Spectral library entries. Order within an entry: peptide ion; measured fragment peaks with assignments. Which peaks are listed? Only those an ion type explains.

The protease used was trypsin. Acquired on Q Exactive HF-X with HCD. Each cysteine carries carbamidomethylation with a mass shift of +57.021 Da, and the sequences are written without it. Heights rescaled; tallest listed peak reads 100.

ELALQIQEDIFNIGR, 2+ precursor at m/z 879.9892
101.073 15 imm. Q
157.136 13 LA-CO internal
185.131 19 LA internal
214.158 11 LQ-CO internal
215.142 33 a2
225.127 14 b2-H2O
232.144 56 y2
242.153 42 LQ internal
243.137 51 b2
296.165 32 b3-H2O
313.191 31 ALQ internal
314.175 98 b3
345.229 15 y3
399.266 13 a4
409.251 23 b4-H2O
426.277 12 LALQ internal
427.262 22 b4
459.273 25 y4
537.312 19 b5-H2O
538.298 12 b5-NH3
555.321 28 b5
606.345 35 y5
668.407 12 b6
719.429 27 y6
834.457 30 y7
963.503 49 y8
1073.555 12 y9-H2O
1074.541 19 y9-NH3
1091.563 100 y9
1204.648 91 y10
1315.684 22 y11-NH3
1332.710 47 y11
Conf.: 0.99

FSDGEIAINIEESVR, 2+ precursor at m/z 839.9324
120.083 37 imm. F
207.116 15 a2
235.111 15 b2
302.102 16 DGE internal
389.137 15 SDGE internal
490.269 11 y4
518.191 12 b5-H2O
536.206 21 b5
619.314 21 y5
720.334 12 b7
732.400 15 y6
846.443 63 y7
1030.566 100 y9
1143.653 48 y10
Conf.: 0.99

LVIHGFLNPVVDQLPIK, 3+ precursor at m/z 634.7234
110.073 10 imm. H
120.083 14 imm. F
129.104 6 y1-H2O
147.115 11 y1
169.136 39 PV-CO internal
183.152 7 LP-CO internal
185.168 10 a2
197.131 14 PV internal
211.147 7 LP internal
213.164 6 b2
244.096 6 DQ internal
343.166 13 VDQ internal
357.255 59 y3
439.260 7 b8-NH3 2+
447.770 13 b8 2+
463.309 7 b4
470.342 7 y4
496.297 13 b9 2+
504.816 16 y9 2+
598.401 13 y5
667.402 20 b6
713.430 29 y6
780.487 17 b7
812.499 100 y7
866.537 6 a8
894.532 95 b8
911.569 11 y8
1008.624 12 y9
Conf.: 0.99

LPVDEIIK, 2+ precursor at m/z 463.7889
129.104 39 y1-H2O
130.088 49 y1-NH3
147.115 100 y1
183.152 15 a2
260.201 70 y2
373.286 79 y3
407.245 74 y7 2+
617.360 16 y5
716.429 22 y6
813.483 19 y7
Conf.: 0.99